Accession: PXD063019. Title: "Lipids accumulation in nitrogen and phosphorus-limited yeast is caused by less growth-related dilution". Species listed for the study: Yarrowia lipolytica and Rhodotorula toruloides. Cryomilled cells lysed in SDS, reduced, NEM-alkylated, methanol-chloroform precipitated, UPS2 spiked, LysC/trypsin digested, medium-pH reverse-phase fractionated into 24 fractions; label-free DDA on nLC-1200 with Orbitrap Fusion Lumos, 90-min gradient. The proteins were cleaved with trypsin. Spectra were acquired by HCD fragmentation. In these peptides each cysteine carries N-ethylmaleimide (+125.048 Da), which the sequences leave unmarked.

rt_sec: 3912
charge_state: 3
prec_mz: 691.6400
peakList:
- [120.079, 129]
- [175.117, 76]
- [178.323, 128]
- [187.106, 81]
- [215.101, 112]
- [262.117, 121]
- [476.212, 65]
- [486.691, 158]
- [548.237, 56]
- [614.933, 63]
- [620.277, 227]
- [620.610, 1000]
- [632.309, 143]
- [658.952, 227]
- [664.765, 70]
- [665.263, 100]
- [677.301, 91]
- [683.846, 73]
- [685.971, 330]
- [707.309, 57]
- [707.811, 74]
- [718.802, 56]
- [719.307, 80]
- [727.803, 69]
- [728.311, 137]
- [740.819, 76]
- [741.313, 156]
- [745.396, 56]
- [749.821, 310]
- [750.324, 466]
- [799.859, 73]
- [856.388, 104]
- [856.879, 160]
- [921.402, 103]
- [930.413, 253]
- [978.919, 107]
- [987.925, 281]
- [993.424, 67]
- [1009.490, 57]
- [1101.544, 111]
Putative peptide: VDFNVPFDGQGNITNNQR, carrying a calcium ion in place of two protons (+37.947 Da) at an undetermined site
Certainty: low, 40%
Other candidates: something unlisted (low, 60%)
Labelled peaks: {"120.079": "imm. F", "175.117": "y1+", "187.106": "a2+", "215.101": "b2+", "476.212": "b4+", "620.277": "y16+++", "632.309": "y5+", "685.971": "p-NH3+++", "740.819": "y13-H2O++", "741.313": "y13-NH3++", "745.396": "y6+", "749.821": "y13++", "750.324": "y13++ M+1", "856.388": "y15++", "921.402": "y16-NH3++", "978.919": "y17-NH3++", "1101.544": "y10+"}